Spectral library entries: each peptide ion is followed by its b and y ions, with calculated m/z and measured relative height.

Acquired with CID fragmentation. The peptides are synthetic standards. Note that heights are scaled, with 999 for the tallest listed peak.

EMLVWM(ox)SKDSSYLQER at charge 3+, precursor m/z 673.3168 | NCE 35
(261.090,41) b2
(273.156,18) y4++
(304.162,50) y2
(354.687,41) y5++
(374.174,45) b3
(398.203,24) y6++
(432.220,245) y3
(441.719,26) y7++
(473.243,32) b4
(499.233,20) y8++
(511.246,20) b8++
(545.304,326) y4
(563.280,39) y9++
(568.759,33) b9++
(606.796,87) y10++
(612.275,45) b10++
(655.791,618) b11++
(659.322,59) b5
(680.314,87) y11++
(708.367,245) y5
(737.323,70) b12++
(773.354,999) y12++
(793.865,104) b13++
(795.400,105) y6
(806.358,24) b6
(822.888,211) y13++
(857.894,31) b14++
(879.430,278) y14++
(882.432,47) y7
(893.390,11) b7
(922.416,30) b15++
(997.458,84) y8
(1021.485,13) b8
(1125.553,9) y9
(1136.511,31) b9
(1223.543,2) b10
(1310.576,11) b11
(1473.639,1) b12
(1586.723,1) b13

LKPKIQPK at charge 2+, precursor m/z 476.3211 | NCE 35
(147.113,22) y1
(234.171,11) b4++
(242.186,147) b2
(243.158,101) y4++
(244.166,31) y2
(290.713,9) b5++
(307.205,9) y5++
(339.239,64) b3
(354.742,384) b6++
(372.224,33) y3
(403.268,40) b7++
(467.334,999) b4
(485.308,10) y4
(580.418,76) b5
(613.403,22) y5
(708.477,155) b6
(710.456,29) y6
(805.529,36) b7
(838.551,31) y7

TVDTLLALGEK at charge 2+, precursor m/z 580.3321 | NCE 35
(201.123,140) b2
(259.153,1) y5++
(276.155,12) y2
(316.150,50) b3
(333.177,140) y3
(372.237,2) y7++
(417.198,46) b4
(422.761,1) y8++
(446.261,123) y4
(480.274,12) y9++
(517.298,226) y5
(530.282,119) b5
(630.382,369) y6
(643.366,82) b6
(714.403,62) b7
(743.466,106) y7
(827.487,78) b8
(844.514,115) y8
(884.509,18) b9
(959.541,999) y9
(1013.551,34) b10
(1058.609,5) y10

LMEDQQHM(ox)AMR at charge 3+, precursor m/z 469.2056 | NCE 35
(175.119,3) y1
(189.102,1) y3++
(245.132,61) b2
(262.620,1) y4++
(306.159,1) y2
(331.149,5) y5++
(374.174,10) b3
(377.197,4) y3
(395.178,4) y6++
(441.692,15) b7++
(489.201,8) b4
(515.210,1) b8++
(516.721,81) y8++
(524.232,7) y4
(581.242,999) y9++
(616.249,3) b10++
(617.260,4) b5
(646.763,264) y10++
(661.291,5) y5
(745.319,1) b6
(789.349,3) y6
(882.377,1) b7
(917.408,1) y7
(1032.435,1) y8

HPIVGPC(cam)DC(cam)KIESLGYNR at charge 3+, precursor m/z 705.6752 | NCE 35
(224.139,1) b4++
(235.119,138) b2
(255.127,6) y4++
(289.162,42) y2
(301.176,4) b6++
(311.669,6) y5++
(348.203,24) b3
(355.185,5) y6++
(381.192,5) b7++
(419.706,10) y7++
(438.705,15) b8++
(447.271,62) b4
(452.225,46) y3
(476.248,36) y8++
(504.293,35) b5
(509.247,340) y4
(518.721,20) b9++
(540.296,67) y9++
(582.768,14) b10++
(601.346,9) b6
(620.311,999) y10++
(622.331,169) y5
(639.310,93) b11++
(677.825,27) y11++
(709.363,166) y6
(761.376,25) b7
(803.889,31) b14++
(806.366,99) y13++
(832.400,10) b15++
(834.877,302) y14++
(838.405,555) y7
(876.403,178) b8
(884.411,486) y15++
(913.932,17) b16++
(940.953,743) y16++
(951.489,382) y8
(970.953,10) b17++
(1036.434,75) b9
(1079.584,20) y9
(1164.529,19) b10
(1239.615,32) y10
(1354.642,5) y11
(1406.656,1) b12
(1514.673,2) y12
(1611.725,1) y13
(1668.747,1) y14

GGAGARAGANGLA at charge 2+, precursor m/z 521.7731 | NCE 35
(186.087,5) b3
(203.139,12) y2
(235.627,1) b6++
(243.109,7) b4
(260.160,11) y3
(271.146,2) b7++
(299.656,2) b8++
(314.146,17) b5
(335.175,1) b9++
(365.204,2) y8++
(374.203,16) y4
(392.196,14) b10++
(420.707,82) b11++
(429.233,16) y10++
(445.241,23) y5
(464.752,27) y11++
(470.247,70) b6
(477.249,999) b12++
(493.262,15) y12++
(502.262,22) y6
(541.284,39) b7
(573.299,34) y7
(598.306,40) b8
(669.343,73) b9
(729.400,33) y8
(783.386,61) b10
(800.437,11) y9
(840.407,81) b11
(857.459,12) y10
(928.496,2) y11
(953.491,4) b12
(985.517,1) y12

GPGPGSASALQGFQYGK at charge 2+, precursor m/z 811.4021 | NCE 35
(309.156,51) b4
(366.177,87) b5
(367.198,326) y3
(453.209,71) b6
(495.256,224) y4
(506.267,245) y9++
(524.246,63) b7
(585.301,5) y11++
(611.278,64) b8
(642.325,162) y5
(657.328,6) y13++
(682.315,131) b9
(699.346,948) y6
(705.854,999) y14++
(734.365,737) y15++
(782.891,162) y16++
(795.400,221) b10
(827.405,346) y7
(923.458,271) b11
(940.489,575) y8
(980.480,58) b12
(1011.526,397) y9
(1098.558,958) y10
(1127.548,122) b13
(1169.595,519) y11
(1255.607,254) b14
(1256.627,286) y12
(1313.648,74) y13
(1410.701,55) y14
(1418.670,122) b15
(1467.723,163) y15
(1475.691,51) b16

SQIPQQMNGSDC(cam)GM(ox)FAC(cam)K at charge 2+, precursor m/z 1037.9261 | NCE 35
(307.143,3) y2
(329.182,6) b3
(378.181,11) y3
(426.235,1) b4
(525.249,22) y4
(546.201,1) y9++
(554.293,5) b5
(631.734,1) y11++
(672.284,7) y5
(682.352,12) b6
(697.254,5) y12++
(729.306,18) y6
(761.283,9) y13++
(813.392,26) b7
(825.312,6) y14++
(873.839,999) y15++
(889.336,58) y7
(927.435,20) b8
(930.381,174) y16++
(984.457,11) b9
(994.410,9) y17++
(1004.363,29) y8
(1071.489,8) b10
(1091.396,11) y9
(1148.417,48) y10
(1186.516,18) b11
(1262.460,71) y11
(1346.546,2) b12
(1393.500,39) y12
(1403.568,4) b13
(1521.559,22) y13
(1550.603,12) b14
(1649.618,2) y14
(1697.672,6) b15
(1746.670,58) y15
(1768.709,14) b16
(1859.754,5) y16
(1928.739,4) b17